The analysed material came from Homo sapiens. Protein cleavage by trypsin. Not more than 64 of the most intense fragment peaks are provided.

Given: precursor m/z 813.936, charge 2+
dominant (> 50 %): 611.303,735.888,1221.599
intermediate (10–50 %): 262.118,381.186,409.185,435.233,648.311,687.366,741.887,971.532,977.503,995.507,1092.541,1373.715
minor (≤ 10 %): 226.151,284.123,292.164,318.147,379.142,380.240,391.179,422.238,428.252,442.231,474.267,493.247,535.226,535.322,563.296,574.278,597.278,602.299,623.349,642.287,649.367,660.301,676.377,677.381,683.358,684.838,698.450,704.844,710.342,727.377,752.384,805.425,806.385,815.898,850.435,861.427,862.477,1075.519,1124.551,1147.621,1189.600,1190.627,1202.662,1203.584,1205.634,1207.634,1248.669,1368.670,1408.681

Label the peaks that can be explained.
  226.151 a2
  422.238 b4
  474.267 y4
  535.322 b5
  649.367 b6
  687.366 y12++
  727.377 y13-NH3++
  735.888 y13++
  805.425 parent-NH3++
  850.435 y7
  1075.519 y9-NH3
  1092.541 y9
  1205.634 y10
  1373.715 y12

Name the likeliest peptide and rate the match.
[Carbamidomethyl]-VPPAINQFTQALDR (confidence 90%)

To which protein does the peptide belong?
Large ribosomal subunit protein eL8 (RPL7A, P62424), residues 76 to 89.

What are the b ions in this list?
b4, b5 and b6.

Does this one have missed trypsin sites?
No site was missed.

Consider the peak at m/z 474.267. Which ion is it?
The peak at m/z 474.267 is assigned to y4, which represents the last 4 residues (ALDR), charge 1+.